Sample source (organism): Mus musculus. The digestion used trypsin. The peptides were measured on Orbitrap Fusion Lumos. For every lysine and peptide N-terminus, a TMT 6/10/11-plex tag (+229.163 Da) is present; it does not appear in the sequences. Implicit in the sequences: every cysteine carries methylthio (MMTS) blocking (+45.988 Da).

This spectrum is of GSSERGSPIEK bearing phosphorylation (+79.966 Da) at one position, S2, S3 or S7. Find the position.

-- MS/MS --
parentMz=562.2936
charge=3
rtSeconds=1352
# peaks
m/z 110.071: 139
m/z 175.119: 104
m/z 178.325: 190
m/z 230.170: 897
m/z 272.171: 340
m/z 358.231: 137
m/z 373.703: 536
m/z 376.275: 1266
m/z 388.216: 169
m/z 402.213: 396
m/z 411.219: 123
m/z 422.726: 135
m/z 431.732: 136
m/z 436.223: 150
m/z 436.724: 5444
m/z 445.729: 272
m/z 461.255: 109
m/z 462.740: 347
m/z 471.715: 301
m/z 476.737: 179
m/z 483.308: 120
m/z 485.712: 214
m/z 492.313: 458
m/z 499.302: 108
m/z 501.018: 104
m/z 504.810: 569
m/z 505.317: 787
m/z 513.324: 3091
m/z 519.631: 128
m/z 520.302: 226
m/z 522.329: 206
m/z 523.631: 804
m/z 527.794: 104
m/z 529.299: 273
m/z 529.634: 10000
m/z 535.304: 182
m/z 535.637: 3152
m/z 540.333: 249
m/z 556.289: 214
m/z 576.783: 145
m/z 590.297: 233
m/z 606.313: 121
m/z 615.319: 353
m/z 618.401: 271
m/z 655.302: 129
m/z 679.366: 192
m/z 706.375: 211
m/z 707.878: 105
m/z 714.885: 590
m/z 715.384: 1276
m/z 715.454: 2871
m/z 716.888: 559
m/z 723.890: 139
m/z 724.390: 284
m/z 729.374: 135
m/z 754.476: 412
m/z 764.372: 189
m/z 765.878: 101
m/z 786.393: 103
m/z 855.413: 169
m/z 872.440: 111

The residue carrying it is S7: GSSERGS[+79.9663]PIEK. Take b5^2 at 373.703, b6^2 at 402.213 and b4 at 590.297: this evidence fits S7 and not S3. A fit to b5^2 at 373.703, b6^2 at 402.213 and b4 at 590.297 is obtained with S7 and not with S2.

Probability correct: 99%
Fragment assignments:
| m/z | ion |
|---|---|
| 376.275 | y1 |
| 505.317 | y2 |
| 618.401 | y3 |
| 715.454 | y4 |
| 358.231 | y4^2 |
| 461.255 | b3 |
| 590.297 | b4 |
| 373.703 | b5^2 |
| 402.213 | b6^2 |
| 485.712 | b7^2 |
| 655.302 | b10^2 |
| 499.302 | y7-98^2 |
| 729.374 | b5-17 |
| 786.393 | b6-17 |
| 872.440 | b7-98 |
| 436.724 | b7-98^2 |
| 606.313 | b10-98^2 |
| 529.634 | parent-98^3 |
| 556.289 | parent-18^3 |
| 230.170 | cleaved tag |